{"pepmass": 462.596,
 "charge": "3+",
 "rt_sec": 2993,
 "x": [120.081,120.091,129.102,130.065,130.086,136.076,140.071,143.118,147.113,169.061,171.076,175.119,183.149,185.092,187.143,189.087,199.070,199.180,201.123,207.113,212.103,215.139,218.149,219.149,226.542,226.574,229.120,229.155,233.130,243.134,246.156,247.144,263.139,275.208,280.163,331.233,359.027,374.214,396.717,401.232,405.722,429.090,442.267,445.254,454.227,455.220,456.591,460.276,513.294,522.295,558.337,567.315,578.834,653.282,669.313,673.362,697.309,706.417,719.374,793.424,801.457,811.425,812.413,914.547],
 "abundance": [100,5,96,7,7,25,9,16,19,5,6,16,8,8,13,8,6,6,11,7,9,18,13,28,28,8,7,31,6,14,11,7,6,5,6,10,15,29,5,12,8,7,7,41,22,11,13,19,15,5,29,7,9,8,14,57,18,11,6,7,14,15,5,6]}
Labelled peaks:
y_1 175.119
y_2 246.156
y_3 374.214
y_4 445.254
y_5 558.337
y_6 673.362
y_7 801.457
y_7++ 401.232
y_8 914.547
y_9++ 522.295
y_10++ 578.834
y_9-H2O++ 513.294
b_2-H2O 212.103
b_4-H2O 454.227
b_5-H2O 567.315
b_7-NH3 811.425
b_7-H2O++ 405.722
precursor-H2O+++ 456.591
Best candidate: QTLELKDLAQAR - 99%
Calculated mass: 1384.7674 Da
Cleavages seen: 10 of 11
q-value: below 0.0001
From protein: Periplasmic protein involved in polysaccharide export (Ferpe_0100, H9U9R9)
Protein positions: 1006-1017
Species: Fervidobacterium pennivorans
Precursor neutral mass: 1384.766 Da

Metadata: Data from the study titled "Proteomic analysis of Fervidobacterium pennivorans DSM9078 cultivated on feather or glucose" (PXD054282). Species: Fervidobacterium pennivorans DSM 9078. The sample: strain: DSM 9078; genome: CP003260. Digestion was done with trypsin. The instrument was Orbitrap Exploris 480.